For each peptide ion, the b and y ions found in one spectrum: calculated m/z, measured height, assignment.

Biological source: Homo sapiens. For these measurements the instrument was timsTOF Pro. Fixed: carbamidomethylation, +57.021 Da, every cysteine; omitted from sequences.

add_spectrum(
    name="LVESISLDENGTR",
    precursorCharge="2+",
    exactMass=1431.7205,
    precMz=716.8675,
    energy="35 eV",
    productMz=np.array([891.417, 804.385, 986.504, 1004.501, 576.274, 1091.533, 1220.575, 1319.644, 629.350, 1100.547, 691.301, 857.461, 429.234]),
    y=np.array([1.00, 0.76, 0.59, 0.56, 0.54, 0.50, 0.45, 0.41, 0.40, 0.40, 0.37, 0.36, 0.27]),
    annotation=["y8", "y7", "b9", "y9", "y5", "y10", "y11", "y12", "b6", "b10", "y6", "b8", "b4"]
)

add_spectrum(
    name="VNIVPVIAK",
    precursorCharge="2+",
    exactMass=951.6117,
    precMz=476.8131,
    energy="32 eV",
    productMz=np.array([527.355, 626.424, 327.203, 331.234, 430.302, 218.150, 523.324, 739.508, 214.119, 853.551]),
    y=np.array([1.00, 0.97, 0.28, 0.26, 0.23, 0.19, 0.18, 0.17, 0.07, 0.05]),
    annotation=["y5", "y6", "b3", "y3", "y4", "y2", "b5", "y7", "b2", "y8"]
)

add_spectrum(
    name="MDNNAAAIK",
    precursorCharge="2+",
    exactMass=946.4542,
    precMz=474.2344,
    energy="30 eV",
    productMz=np.array([816.421, 473.308, 587.351, 402.271, 701.394, 617.235]),
    y=np.array([1.00, 0.74, 0.71, 0.48, 0.44, 0.35]),
    annotation=["y8", "y5", "y6", "y4", "y7", "b6"]
)

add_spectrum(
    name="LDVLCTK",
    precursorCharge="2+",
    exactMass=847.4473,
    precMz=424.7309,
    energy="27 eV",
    productMz=np.array([735.371, 408.191, 328.187, 521.275, 620.344, 248.160]),
    y=np.array([1.00, 0.92, 0.86, 0.52, 0.49, 0.42]),
    annotation=["y6", "y3", "b3", "y4", "y5", "y2"]
)

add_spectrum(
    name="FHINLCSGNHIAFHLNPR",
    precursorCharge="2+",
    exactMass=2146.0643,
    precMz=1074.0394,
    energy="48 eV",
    productMz=np.array([785.376, 398.219, 1364.653, 625.346, 854.463, 1293.616, 783.426, 636.358, 1180.532, 1362.703, 499.299, 967.547]),
    y=np.array([1.00, 0.66, 0.61, 0.58, 0.45, 0.45, 0.36, 0.31, 0.30, 0.30, 0.28, 0.18]),
    annotation=["b6", "b3", "b12", "b5", "y7", "b11", "y6", "y5", "b10", "y12", "y4", "y8"]
)

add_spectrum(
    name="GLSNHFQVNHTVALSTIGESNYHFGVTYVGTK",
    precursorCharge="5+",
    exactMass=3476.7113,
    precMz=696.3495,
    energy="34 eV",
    productMz=np.array([829.894, 667.834, 936.960, 554.793, 759.894, 997.485, 801.383, 767.430, 736.862, 971.520, 703.352, 886.436, 567.314, 509.247, 668.361, 784.374, 618.299, 305.182, 803.410, 693.346, 824.451, 883.442, 1134.544, 1108.579]),
    y=np.array([1.00, 0.95, 0.71, 0.64, 0.62, 0.57, 0.56, 0.55, 0.54, 0.52, 0.50, 0.49, 0.48, 0.47, 0.45, 0.44, 0.44, 0.40, 0.37, 0.36, 0.30, 0.29, 0.26, 0.14]),
    annotation=["y15 2+", "b12 2+", "y17 2+", "y10 2+", "b14 2+", "b9", "y14 2+", "y7", "y13 2+", "y9", "b13 2+", "y16 2+", "y5", "b5", "y6", "b7", "b11 2+", "y3", "b15 2+", "y12 2+", "y8", "b8", "b10", "y10"]
)

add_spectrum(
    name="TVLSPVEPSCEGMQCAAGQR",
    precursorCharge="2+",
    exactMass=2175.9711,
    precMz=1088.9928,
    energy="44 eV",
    productMz=np.array([502.273, 401.239, 662.304, 790.362, 360.199, 978.424, 314.207, 431.236, 597.361, 726.403, 1107.467, 1451.582, 921.403, 910.488]),
    y=np.array([1.00, 0.99, 0.78, 0.76, 0.66, 0.55, 0.52, 0.52, 0.44, 0.39, 0.39, 0.35, 0.34, 0.14]),
    annotation=["y5", "b4", "y6", "y7", "y3", "y9", "b3", "y4", "b6", "b7", "y10", "y13", "y8", "b9"]
)

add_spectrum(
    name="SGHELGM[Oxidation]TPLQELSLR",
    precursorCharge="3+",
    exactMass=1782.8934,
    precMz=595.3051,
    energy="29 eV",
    productMz=np.array([617.362, 745.420, 411.162, 488.319, 648.798, 1167.546, 955.557, 524.246, 829.351, 858.504, 1039.488]),
    y=np.array([1.00, 0.82, 0.59, 0.47, 0.46, 0.43, 0.38, 0.36, 0.23, 0.19, 0.05]),
    annotation=["y5", "y6", "b4", "y4", "b12 2+", "b11", "y8", "b5", "b8", "y7", "b10"]
)

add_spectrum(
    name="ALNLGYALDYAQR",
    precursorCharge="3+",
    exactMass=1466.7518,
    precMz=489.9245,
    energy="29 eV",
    productMz=np.array([537.278, 765.389, 1056.511, 652.305, 412.255, 374.215, 1169.595, 632.340, 469.277, 836.426, 299.171, 585.301, 303.178]),
    y=np.array([1.00, 0.96, 0.79, 0.75, 0.68, 0.65, 0.63, 0.61, 0.54, 0.33, 0.30, 0.30, 0.05]),
    annotation=["y4", "y6", "y9", "y5", "b4", "y3", "y10", "b6", "b5", "y7", "b3", "y10 2+", "y2"]
)

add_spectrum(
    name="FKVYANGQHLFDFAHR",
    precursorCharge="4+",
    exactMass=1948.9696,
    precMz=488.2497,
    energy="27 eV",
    productMz=np.array([706.845, 375.239, 792.379, 521.765, 671.326, 905.463, 383.215, 614.305, 312.178, 645.310, 780.404, 453.235, 788.376, 1170.580, 1042.522]),
    y=np.array([1.00, 0.71, 0.59, 0.59, 0.53, 0.51, 0.46, 0.41, 0.39, 0.34, 0.32, 0.30, 0.30, 0.26, 0.13]),
    annotation=["y12 2+", "b3", "y6", "y8 2+", "y11 2+", "y7", "y3", "y10 2+", "y2", "y5", "b7", "y7 2+", "y13 2+", "y9", "y8"]
)